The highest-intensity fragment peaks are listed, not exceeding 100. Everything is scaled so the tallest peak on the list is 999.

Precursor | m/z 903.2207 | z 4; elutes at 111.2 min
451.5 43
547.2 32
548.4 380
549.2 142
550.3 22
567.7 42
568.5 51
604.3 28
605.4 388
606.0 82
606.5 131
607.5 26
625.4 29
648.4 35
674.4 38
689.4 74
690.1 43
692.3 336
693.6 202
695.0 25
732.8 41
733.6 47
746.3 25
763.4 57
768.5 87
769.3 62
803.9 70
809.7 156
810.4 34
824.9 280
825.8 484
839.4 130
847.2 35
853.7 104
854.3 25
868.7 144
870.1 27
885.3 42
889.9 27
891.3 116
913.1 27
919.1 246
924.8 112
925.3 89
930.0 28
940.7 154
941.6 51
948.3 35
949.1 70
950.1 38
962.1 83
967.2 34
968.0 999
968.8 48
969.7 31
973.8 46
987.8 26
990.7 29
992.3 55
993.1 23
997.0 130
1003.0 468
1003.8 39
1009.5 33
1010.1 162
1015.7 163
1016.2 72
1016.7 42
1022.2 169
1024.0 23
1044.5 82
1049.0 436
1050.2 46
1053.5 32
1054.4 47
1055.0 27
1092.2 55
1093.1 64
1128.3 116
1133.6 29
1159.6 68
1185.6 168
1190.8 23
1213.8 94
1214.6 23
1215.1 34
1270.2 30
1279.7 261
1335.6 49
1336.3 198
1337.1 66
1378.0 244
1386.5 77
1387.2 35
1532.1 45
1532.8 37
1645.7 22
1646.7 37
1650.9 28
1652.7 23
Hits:
1) [TMTpro]-YRLPSNVDQSALSC[Carbamidomethyl]SLSADGMLTFSGPK[TMTpro]	0.99
Modified residues: a TMTpro tag on the N-terminus, carbamidomethylation on C14 and a TMTpro tag on K28 | Formula: C144[13C]14H255N37[15N]4O50S2 | Theoretical neutral mass: 3608.8464 Da | Precursor mass error: +2.0 ppm | Matched intensity: 29% | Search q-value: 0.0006 | Source protein: Alpha-crystallin A chain (Cryaa, P24622) | Protein positions: 141-168 | Order not fixed by the main ion series: Y1-A11, C14-L16, A18-D19, P27-K28
Fragment ions:
* 548.4 = y_2
* 549.2 = y_2 13C
* 605.4 = y_3
* 674.4 = y_4-18
* 692.3 = y_4
* 768.5 = b_11^2
* 824.9 = b_12^2
* 839.4 = y_5
* 868.7 = b_13^2
* 940.7 = y_6
* 941.6 = y_6 13C
* 1049.0 = b_16^2
* 1053.5 = y_7
* 1092.2 = b_17^2
* 1185.6 = b_19^2
* 1213.8 = b_20^2

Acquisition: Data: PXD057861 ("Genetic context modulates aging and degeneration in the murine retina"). The biological source of the sample is Mus musculus. Conditions of this sample: material: retina; mixed conditions: nine mouse strains at 4, 12 and 18 months, both sexes, plus pooled carrier channel. The proteins were cleaved with trypsin. Recorded with CID fragmentation (instrument: Orbitrap Eclipse). MS2 resolution: low (0.5 m/z tolerance).